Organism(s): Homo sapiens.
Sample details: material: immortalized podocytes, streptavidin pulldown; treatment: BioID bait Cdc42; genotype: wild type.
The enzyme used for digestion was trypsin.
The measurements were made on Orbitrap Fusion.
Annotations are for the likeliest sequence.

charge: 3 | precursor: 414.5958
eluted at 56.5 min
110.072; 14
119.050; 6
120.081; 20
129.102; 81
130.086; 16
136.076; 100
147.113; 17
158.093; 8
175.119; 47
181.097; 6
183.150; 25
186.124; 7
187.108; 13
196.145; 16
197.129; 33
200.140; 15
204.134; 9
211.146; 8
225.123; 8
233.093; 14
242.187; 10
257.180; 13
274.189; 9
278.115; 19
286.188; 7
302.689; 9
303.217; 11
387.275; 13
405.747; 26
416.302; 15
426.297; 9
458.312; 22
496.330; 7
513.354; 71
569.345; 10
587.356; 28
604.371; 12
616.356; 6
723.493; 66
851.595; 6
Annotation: y1 +R 175.119, y2 +K 303.217, y3 +L 416.302, y4 +P 513.354, y4++ 257.180, y6 +PI 723.493, y7 +K 851.595, y7++ 426.297, b2 +YN 278.115, b5 +LKP 616.356, y1-NH3 158.093, y2-NH3 286.188, y3-NH3++ 200.140, y4-NH3 496.330, int(PI-CO) 183.150, int(PI) 211.146, int(LK) 242.187, immonium Y 136.076
Rank 1: YNLKPIPLKR, very high, 99%
Precursor error: -0.0 ppm; Intensity explained: 53%; Bond coverage: 8 of 9; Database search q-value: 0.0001; Source protein: Serine/threonine-protein phosphatase 1 regulatory subunit 10 (PPP1R10, Q96QC0); Protein positions: 236-245; Taxon: Homo sapiens; Precursor neutral mass: 1240.766 Da